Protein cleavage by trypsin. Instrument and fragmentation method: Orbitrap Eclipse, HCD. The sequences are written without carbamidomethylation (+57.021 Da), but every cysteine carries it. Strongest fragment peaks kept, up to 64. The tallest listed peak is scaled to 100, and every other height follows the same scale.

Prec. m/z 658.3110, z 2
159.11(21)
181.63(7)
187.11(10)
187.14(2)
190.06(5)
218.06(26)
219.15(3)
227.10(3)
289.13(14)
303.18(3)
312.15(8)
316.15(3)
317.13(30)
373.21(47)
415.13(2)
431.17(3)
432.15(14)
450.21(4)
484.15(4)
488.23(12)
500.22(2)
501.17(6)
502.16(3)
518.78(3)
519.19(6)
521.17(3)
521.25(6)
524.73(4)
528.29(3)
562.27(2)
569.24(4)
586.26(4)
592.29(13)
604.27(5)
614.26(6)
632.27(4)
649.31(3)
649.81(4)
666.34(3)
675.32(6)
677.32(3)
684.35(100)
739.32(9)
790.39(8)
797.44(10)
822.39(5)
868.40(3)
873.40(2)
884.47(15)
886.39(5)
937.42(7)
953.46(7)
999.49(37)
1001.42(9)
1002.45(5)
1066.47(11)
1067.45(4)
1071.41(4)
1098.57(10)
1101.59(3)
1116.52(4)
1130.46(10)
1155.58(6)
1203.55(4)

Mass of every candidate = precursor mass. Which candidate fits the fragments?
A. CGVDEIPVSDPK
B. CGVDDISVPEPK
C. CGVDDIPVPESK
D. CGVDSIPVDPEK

D, peptide CGVDSIPVDPEK. Matched b and y ions stand at 7 for A, 8 for B, 8 for C and 13 for D.

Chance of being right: 99%
Peaks accounted for:
  190.06 a2
  218.06 b2
  227.10 int. PE
  289.13 a3
  312.15 int. PVD
  316.15 int. DSI
  317.13 b3
  373.21 y3
  432.15 b4
  488.23 y4
  501.17 b5-H2O
  519.19 b5
  604.27 a6
  614.26 b6-H2O
  632.27 b6
  649.31 prec-H2O²⁺
  649.81 prec-H2O²⁺ M+1
  666.34 y6-H2O
  684.35 y6
  797.44 y7
  884.47 y8
  999.49 y9
  1098.57 y10
  1155.58 y11
Apparently also in the isolation window: LSYYIDQADTK [z=2] - y7 790.39, y8 953.46, y9 1116.52, y10 1203.55